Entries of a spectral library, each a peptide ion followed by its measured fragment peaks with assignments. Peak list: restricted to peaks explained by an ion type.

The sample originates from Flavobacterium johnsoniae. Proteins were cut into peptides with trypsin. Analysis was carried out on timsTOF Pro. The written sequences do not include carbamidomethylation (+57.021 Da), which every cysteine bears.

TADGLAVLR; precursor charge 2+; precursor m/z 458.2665
288.204 : 144 = y2
628.413 : 328 = y6
743.435 : 1000 = y7
814.469 : 129 = y8
How sure: secure, 99%